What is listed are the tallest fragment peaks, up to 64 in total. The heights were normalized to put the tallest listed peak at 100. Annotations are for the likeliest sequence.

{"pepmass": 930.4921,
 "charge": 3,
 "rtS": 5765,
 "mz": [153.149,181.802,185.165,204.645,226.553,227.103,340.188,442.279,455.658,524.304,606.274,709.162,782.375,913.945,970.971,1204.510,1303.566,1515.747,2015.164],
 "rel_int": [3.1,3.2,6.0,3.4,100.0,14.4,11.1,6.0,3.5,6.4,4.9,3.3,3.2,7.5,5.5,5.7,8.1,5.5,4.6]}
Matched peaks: 185.165 a(2), 340.188 internal IPE, 606.274 y(5), 913.945 y(17)^2, 970.971 y(18)^2, 1204.510 y(11), 1303.566 y(12), 1515.747 y(14)
Putative peptide: VIPEILALNPDVLVVTGDHSTPC(+57.02)AMK
ID confidence: 0.30
Alternative assignments: VLPEILALNPDVLVVTGDHSTPC(+57.02)AMK, probability 0.30; anything else, probability 0.40
I/L variants: identical fragment masses.

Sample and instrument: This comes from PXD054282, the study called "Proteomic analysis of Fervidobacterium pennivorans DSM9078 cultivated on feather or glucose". The sample was prepared from Fervidobacterium pennivorans DSM 9078. Recorded for this sample: strain: DSM 9078; genome: CP003260. Proteins were cut into peptides with trypsin. The mass spectrometer used for acquisition was Orbitrap Exploris 480.